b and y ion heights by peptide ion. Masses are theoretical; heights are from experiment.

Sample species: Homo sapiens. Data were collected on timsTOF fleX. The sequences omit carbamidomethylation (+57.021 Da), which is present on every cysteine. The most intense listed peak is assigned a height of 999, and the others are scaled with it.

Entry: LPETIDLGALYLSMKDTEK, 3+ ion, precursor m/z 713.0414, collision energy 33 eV
377.203 (514) y_3
441.234 (435) b_4
557.776 (549) y_9^2
620.325 (635) y_5
669.345 (749) b_6
678.347 (549) y_12^2
734.889 (478) y_13^2
751.365 (407) y_6
792.403 (749) y_14^2
838.398 (378) y_7
848.945 (999) y_15^2
899.469 (635) y_16^2
910.488 (464) b_9
931.484 (771) b_17^2
951.482 (657) y_8
963.990 (350) y_17^2
1012.516 (628) y_18^2
1023.572 (207) b_10
1114.545 (464) y_9
1186.635 (71) b_11
1227.629 (285) y_10
1298.666 (285) y_11

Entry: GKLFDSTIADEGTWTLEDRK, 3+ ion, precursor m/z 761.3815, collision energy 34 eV
418.241 (658) y_3
474.251 (837) y_7^2
524.769 (777) b_10^2
524.775 (879) y_8^2
561.303 (589) b_5
589.290 (845) b_11^2
617.801 (683) b_12^2
617.807 (982) y_10^2
660.367 (495) y_5
675.320 (999) y_11^2
761.365 (452) b_14^2
862.467 (623) b_8
1048.531 (819) b_10
1048.542 (589) y_8
1105.564 (726) y_9
1177.573 (213) b_11
1234.595 (85) b_12
1234.606 (692) y_10

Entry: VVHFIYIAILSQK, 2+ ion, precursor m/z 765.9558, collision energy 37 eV
275.171 (663) y_2
336.203 (765) b_3
362.203 (656) y_3
475.287 (827) y_4
483.271 (632) b_4
588.372 (874) y_5
596.355 (991) b_5
659.409 (445) y_6
759.419 (679) b_6
772.493 (226) y_7
872.503 (421) b_7
935.556 (952) y_8
943.540 (999) b_8
1048.640 (640) y_9
1056.624 (367) b_9
1169.708 (492) b_10
1195.708 (406) y_10
1332.767 (86) y_11

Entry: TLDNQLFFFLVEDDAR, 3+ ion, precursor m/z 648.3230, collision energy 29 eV
361.183 (319) y_3
409.206 (471) y_7^2
444.209 (119) b_4
476.210 (262) y_4
482.740 (323) y_8^2
572.267 (342) b_5
605.253 (818) y_5
685.352 (461) b_6
686.351 (190) y_11^2
704.321 (771) y_6
817.405 (999) y_7
832.420 (238) b_7
964.473 (699) y_8
979.488 (309) b_8
1111.542 (238) y_9
1126.557 (376) b_9
1239.641 (395) b_10
1338.709 (138) b_11

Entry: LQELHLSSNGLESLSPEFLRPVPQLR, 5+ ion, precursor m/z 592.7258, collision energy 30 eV
489.814 (411) y_8^2
513.314 (531) y_4
540.278 (708) b_10^2
563.348 (329) y_9^2
596.820 (563) b_11^2
627.870 (809) y_10^2
661.341 (771) b_12^2
676.396 (999) y_11^2
704.857 (550) b_13^2
709.436 (436) y_6
719.912 (670) y_12^2
734.420 (424) b_6
776.454 (797) y_13^2
819.970 (398) y_14^2
821.452 (480) b_7
884.491 (525) y_15^2
908.484 (354) b_8
1022.527 (449) b_9
1079.548 (209) b_10
1113.598 (329) y_20^2
1192.632 (424) b_11
1321.675 (89) b_12
1408.707 (139) b_13

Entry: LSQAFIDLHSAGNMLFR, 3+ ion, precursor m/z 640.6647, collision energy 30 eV
322.187 (491) y_2
329.182 (446) b_3
400.219 (880) b_4
435.271 (429) y_3
513.274 (457) b_9^2
516.756 (350) y_9^2
547.287 (350) b_5
566.312 (390) y_4
573.298 (999) y_10^2
630.811 (666) y_11^2
660.372 (547) b_6
680.355 (316) y_5
687.353 (542) y_12^2
737.376 (418) y_6
760.888 (502) y_13^2
775.398 (418) b_7
796.406 (598) y_14^2
808.413 (265) y_7
860.435 (632) y_15^2
895.445 (722) y_8
903.951 (762) y_16^2
1032.504 (672) y_9
1145.588 (147) y_10
1260.615 (299) y_11